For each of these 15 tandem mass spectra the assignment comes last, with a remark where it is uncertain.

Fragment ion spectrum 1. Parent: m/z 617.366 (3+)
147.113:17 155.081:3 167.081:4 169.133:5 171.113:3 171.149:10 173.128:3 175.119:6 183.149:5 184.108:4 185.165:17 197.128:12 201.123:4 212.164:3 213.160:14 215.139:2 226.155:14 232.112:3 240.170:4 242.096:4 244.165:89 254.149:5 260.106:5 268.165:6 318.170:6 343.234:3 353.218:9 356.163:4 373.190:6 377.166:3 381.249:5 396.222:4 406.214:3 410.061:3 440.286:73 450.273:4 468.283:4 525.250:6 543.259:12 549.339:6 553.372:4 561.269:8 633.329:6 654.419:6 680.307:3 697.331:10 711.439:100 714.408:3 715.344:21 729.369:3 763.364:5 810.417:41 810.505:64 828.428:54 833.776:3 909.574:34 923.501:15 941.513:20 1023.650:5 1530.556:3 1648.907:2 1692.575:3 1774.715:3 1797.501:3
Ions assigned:
147.113,y1
244.165,y2
343.234,y3
440.286,y4
553.372,y5
654.419,y6
711.439,y7
810.505,y8
909.574,y9
260.106,b2
373.190,b3
561.269,b5
715.344,b7
828.428,b8
941.513,b9
226.155,y2-H2O
242.096,b2-H2O
356.163,b3-NH3
543.259,b5-H2O
697.331,b7-H2O
810.417,b8-H2O
923.501,b9-H2O
232.112,a2
155.081,internal PG
169.133,internal PV-CO
171.113,internal GI
173.128,internal LS-CO
185.165,internal IV-CO
197.128,internal PV
201.123,internal LS
213.160,internal IV
215.139,internal TI
268.165,internal PGI
381.249,internal PGII
Ranked matches:
* QMLSTPGIIVVGTIPVPK, 99%
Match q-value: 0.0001
Protein's organism: Mus musculus

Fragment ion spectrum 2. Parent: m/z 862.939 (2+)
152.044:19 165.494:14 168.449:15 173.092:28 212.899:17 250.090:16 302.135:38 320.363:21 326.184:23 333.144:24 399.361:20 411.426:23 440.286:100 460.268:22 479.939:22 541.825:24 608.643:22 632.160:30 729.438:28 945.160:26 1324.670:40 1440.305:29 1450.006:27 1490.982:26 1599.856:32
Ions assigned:
440.286,y4
1324.670,y13
173.092,b2
302.135,b3
Ranked matches:
* TAEVPLSEASGQDPPVK, 90%
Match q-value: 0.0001
Protein's organism: Mus musculus

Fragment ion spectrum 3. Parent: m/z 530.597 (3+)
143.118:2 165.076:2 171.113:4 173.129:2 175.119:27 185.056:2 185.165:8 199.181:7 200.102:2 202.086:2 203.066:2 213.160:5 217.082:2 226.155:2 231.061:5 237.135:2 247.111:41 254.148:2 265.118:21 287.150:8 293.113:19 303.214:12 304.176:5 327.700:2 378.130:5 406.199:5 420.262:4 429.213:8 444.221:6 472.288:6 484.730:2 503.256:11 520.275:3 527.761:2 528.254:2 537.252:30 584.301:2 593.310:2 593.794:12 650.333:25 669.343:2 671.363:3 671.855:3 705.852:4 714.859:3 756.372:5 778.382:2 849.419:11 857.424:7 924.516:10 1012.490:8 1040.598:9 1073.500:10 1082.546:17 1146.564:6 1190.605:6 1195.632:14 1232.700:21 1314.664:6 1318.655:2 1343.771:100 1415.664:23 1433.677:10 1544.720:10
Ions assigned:
175.119,y1
1433.677,y11
520.275,b9++
593.794,b10++
1415.664,b12
Ranked matches:
* GVREEQRSPFNDR, 90%
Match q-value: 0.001
Protein's organism: Mus musculus

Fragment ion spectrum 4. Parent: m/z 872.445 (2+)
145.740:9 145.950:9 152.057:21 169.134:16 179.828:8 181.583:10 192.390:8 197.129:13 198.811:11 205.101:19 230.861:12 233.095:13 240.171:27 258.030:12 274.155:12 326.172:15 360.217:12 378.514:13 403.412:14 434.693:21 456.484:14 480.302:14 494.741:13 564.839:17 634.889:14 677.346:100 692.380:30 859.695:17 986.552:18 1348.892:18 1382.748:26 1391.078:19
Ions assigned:
677.346,y7
986.552,y10
1382.748,y14
233.095,b2
205.101,a2
326.172,internal EPV
Ranked matches:
* TMEPVAELPVPSATSSK, 90%
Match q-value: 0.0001
Protein's organism: Mus musculus

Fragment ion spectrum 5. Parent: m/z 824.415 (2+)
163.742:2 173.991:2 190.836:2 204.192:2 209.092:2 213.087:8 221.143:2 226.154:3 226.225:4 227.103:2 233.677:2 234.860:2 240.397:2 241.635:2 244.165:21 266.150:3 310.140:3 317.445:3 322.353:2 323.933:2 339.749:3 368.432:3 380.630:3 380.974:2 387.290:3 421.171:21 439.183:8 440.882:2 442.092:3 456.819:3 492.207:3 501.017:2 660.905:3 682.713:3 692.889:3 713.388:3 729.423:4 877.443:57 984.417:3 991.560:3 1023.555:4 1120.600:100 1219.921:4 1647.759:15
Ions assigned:
244.165,y2
1023.555,y11
1120.600,y12
227.103,b2
226.154,y2-H2O
209.092,b2-H2O
439.183,b4-H2O
213.087,internal DP
266.150,internal APP
Ranked matches:
* EPETAPPAAGPVATDPK, 90%
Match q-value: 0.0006

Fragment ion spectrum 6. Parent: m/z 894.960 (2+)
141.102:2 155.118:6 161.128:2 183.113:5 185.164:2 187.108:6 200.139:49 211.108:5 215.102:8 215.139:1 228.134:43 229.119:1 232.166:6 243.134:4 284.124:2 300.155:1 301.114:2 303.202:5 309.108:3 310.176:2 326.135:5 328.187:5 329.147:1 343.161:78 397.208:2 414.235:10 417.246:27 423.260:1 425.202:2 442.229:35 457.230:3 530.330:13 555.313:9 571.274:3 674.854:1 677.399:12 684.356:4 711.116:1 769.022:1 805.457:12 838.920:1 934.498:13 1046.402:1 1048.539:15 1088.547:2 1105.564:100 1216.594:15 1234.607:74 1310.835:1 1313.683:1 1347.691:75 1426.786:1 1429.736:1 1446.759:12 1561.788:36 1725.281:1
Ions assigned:
1048.539,y10
1105.564,y11
1347.691,y13
229.119,b2
1088.547,b10
684.356,y7-NH3
211.108,b2-H2O
284.124,internal PDA
300.155,internal ELG
Ranked matches:
* VEGRELGSPYTGPDALK, 90%
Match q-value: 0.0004
Protein's organism: Mus musculus

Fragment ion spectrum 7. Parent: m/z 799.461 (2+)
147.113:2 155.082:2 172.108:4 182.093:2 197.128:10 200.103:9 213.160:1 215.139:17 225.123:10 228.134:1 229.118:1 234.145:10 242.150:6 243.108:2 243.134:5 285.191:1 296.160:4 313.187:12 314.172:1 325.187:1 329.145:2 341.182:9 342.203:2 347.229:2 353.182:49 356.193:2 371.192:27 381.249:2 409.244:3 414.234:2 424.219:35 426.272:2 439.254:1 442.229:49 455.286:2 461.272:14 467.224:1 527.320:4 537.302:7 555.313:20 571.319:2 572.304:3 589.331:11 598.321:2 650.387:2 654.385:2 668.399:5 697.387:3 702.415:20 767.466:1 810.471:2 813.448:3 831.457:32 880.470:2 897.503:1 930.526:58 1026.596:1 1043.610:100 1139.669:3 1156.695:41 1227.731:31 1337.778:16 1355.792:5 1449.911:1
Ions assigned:
147.113,y1
1043.610,y10
1156.695,y11
442.229,b4
555.313,b5
697.387,b7
1139.669,y11-NH3
424.219,b4-H2O
537.302,b5-H2O
414.234,a4
527.320,a5
313.187,internal PSK
341.182,internal PKD
371.192,internal DLAA
Ranked matches:
* TPKDLAAPSKSLELK, 90%
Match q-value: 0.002
Protein's organism: Mus musculus

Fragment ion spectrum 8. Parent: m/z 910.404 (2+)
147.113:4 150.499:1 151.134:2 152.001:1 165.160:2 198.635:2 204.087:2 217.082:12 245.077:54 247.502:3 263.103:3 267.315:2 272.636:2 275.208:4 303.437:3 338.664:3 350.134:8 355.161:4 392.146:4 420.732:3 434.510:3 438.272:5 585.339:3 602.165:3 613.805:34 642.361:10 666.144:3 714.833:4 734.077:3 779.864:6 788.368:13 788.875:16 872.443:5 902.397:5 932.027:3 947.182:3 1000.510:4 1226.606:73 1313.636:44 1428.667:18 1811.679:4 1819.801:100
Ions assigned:
147.113,y1
275.208,y2
438.272,y3
585.339,y4
642.361,y5
872.443,y7
1000.510,y8
1226.606,y10
613.805,y10++
1313.636,y11
1428.667,y12
714.833,y12++
788.368,y13++
245.077,b2
392.146,b3
779.864,y13-NH3++
217.082,a2
1819.801,precursor
263.103,internal FD
350.134,internal FDS
355.161,internal PEQ
788.875,y13++ iso1
Ranked matches:
* DEFDSPEQTEGFYKK, 99%
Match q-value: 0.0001
Protein's organism: Mus musculus

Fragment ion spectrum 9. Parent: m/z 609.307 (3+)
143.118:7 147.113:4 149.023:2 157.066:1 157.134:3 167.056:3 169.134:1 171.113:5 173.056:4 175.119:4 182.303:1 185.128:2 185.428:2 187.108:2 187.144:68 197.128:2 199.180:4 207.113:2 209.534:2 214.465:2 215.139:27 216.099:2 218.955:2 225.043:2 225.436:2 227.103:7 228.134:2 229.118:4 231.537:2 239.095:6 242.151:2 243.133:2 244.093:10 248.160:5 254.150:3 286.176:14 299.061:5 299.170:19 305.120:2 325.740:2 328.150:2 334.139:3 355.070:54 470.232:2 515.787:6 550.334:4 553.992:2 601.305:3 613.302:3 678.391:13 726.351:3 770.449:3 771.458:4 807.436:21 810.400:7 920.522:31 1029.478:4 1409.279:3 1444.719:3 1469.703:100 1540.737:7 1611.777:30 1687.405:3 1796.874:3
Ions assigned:
147.113,y1
248.160,y2
1029.478,y8
1469.703,y12
1540.737,y13
1611.777,y14
215.139,b2
286.176,b3
613.302,y10-H2O++
726.351,y12-H2O++
197.128,b2-H2O
187.144,a2
157.134,internal LA-CO
185.128,internal LA
216.099,internal NT
227.103,internal PE
229.118,internal LD
328.150,internal PET
Ranked matches:
* TLAAPETLDHWNTQTK, 90%
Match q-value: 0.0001
Protein's organism: Mus musculus

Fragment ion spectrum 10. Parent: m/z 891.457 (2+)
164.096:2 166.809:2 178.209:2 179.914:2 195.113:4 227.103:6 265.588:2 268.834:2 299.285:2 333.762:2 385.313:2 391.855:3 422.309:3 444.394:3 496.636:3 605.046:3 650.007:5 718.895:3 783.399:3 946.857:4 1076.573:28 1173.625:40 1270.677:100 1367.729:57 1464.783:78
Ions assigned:
783.399,y8
1076.573,y11
1173.625,y12
1270.677,y13
1367.729,y14
1464.783,y15
195.113,internal PP
227.103,internal EP
Ranked matches:
* STEPPPPPPVPEPANAGK, 90%
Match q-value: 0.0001
Protein's organism: Mus musculus

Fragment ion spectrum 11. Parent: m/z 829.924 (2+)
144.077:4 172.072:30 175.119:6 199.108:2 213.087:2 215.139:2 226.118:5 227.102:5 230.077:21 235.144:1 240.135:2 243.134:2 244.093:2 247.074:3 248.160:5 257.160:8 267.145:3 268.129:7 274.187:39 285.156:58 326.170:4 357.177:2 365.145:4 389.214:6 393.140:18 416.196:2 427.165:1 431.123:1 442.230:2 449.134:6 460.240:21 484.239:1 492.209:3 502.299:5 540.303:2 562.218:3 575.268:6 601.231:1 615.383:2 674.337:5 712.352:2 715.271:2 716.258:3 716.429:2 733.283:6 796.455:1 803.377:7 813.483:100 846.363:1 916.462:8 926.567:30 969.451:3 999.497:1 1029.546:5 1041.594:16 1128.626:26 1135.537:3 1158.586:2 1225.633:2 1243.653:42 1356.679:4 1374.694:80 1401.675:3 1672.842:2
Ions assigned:
175.119,y1
274.187,y2
389.214,y3
502.299,y4
615.383,y5
716.429,y6
813.483,y7
926.567,y8
1041.594,y9
1128.626,y10
1243.653,y11
1374.694,y12
172.072,b2
285.156,b3
416.196,b4
733.283,b7
846.363,b8
796.455,y7-NH3
1225.633,y11-H2O
1356.679,y12-H2O
267.145,b3-H2O
268.129,b3-NH3
601.231,b6-NH3
715.271,b7-H2O
716.258,b7-NH3
144.077,a2
257.160,a3
199.108,internal PT
215.139,internal TL
247.074,internal MD
326.170,internal DIP
449.134,internal MDSD
540.303,internal PTLLD
Ranked matches:
* NGIMDSDIPTLLDVR, 99%
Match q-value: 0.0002
Protein's organism: Mus musculus

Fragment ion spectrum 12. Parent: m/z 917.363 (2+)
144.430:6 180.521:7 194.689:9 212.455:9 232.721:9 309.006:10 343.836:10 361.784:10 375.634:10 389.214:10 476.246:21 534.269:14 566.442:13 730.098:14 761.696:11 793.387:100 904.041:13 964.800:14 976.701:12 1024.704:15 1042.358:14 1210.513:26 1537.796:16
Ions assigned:
389.214,y4
476.246,y5
793.387,y8
1210.513,y12
Ranked matches:
* M[+15.9949]GGGGTM[+15.9949]NMGDPYGSGGQK, 50%
* something unlisted, 50%

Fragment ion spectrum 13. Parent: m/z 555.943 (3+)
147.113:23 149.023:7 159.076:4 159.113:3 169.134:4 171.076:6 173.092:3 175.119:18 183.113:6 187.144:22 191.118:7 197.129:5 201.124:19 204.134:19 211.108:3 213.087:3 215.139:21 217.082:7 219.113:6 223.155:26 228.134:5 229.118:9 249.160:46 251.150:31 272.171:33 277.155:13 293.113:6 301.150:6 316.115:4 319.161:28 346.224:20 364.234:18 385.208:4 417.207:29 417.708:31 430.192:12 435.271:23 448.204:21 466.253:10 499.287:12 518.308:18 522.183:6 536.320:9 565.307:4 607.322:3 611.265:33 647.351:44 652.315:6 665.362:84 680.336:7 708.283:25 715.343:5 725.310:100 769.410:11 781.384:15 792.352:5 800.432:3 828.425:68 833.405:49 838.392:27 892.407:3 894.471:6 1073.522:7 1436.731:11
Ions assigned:
147.113,y1
204.134,y2
319.161,y3
448.204,y4
611.265,y5
725.310,y6
838.392,y7
251.150,b2
364.234,b3
435.271,b4
536.320,b5
665.362,b6
828.425,b7
301.150,y3-H2O
430.192,y4-H2O
708.283,y6-NH3
346.224,b3-H2O
518.308,b5-H2O
647.351,b6-H2O
223.155,a2
800.432,a7
833.405,precursor++
173.092,internal AT
228.134,internal LN
249.160,internal YL-CO
277.155,internal YL
293.113,internal EY
522.183,internal NYED
Ranked matches:
* HIIATEYLNYEDGK, 99%
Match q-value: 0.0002
Protein's organism: Mus musculus

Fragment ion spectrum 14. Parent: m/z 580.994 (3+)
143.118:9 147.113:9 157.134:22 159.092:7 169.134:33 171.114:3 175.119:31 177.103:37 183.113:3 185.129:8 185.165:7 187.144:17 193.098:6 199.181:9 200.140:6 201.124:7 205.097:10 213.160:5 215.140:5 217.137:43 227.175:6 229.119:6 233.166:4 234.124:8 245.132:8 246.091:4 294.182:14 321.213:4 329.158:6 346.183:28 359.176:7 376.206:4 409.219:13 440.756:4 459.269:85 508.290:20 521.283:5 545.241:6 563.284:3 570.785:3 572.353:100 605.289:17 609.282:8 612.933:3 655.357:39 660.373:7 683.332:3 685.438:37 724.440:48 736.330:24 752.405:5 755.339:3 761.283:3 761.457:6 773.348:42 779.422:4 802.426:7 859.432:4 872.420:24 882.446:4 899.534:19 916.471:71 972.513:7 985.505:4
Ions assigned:
175.119,y1
346.183,y3
459.269,y4
572.353,y5
685.438,y6
899.534,y8
185.129,b2
329.158,y3-NH3
157.134,a2
246.091,internal GMG
545.241,internal PGMGTT
Ranked matches:
* ALPGMGTTIDVILINGR, 90%
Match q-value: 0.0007
Protein's organism: Mus musculus

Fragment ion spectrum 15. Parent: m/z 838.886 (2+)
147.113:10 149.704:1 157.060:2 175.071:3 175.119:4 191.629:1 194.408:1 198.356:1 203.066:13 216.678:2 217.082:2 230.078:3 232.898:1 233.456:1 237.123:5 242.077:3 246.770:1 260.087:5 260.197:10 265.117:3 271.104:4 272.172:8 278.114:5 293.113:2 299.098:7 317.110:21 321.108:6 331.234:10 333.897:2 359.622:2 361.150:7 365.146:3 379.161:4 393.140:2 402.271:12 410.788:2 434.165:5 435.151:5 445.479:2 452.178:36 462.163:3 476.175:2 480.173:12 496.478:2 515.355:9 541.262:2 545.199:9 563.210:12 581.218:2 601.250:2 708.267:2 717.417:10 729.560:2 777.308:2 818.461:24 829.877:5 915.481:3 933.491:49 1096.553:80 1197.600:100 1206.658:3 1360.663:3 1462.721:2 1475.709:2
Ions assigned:
147.113,y1
260.197,y2
331.234,y3
402.271,y4
515.355,y5
717.417,y7
818.461,y8
933.491,y9
1096.553,y10
1197.600,y11
1360.663,y12
203.066,b2
260.087,b3
317.110,b4
480.173,b5
581.218,b6
915.481,y9-H2O
242.077,b3-H2O
299.098,b4-H2O
462.163,b5-H2O
563.210,b6-H2O
175.071,a2
452.178,a5
829.877,precursor-H2O++
217.082,internal DT
230.078,internal DGG
237.123,internal YT-CO
265.117,internal YT
278.114,internal GGY
379.161,internal GGYT
393.140,internal DGGY
Ranked matches:
* SDGGYTYDTSDLAAIK, 99%
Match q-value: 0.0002
Protein's organism: Mus musculus

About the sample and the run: Species of origin: Mus musculus. The study identifies RNA sequence elements in mouse 3′ UTRs that direct transcripts to neurites, using a massively parallel reporter assay in neuronal cell lines. Proteins binding the identified localization elements were found by pull-down with desthiobiotinylated RNA probes from lysates of differentiated CAD or N2a cells, followed by LC-MS/MS. The proteins underwent trypsin digestion. Instrument = Q Exactive HF. Processing: isotope clusters collapsed and converted to charge 1; other peaks left as measured.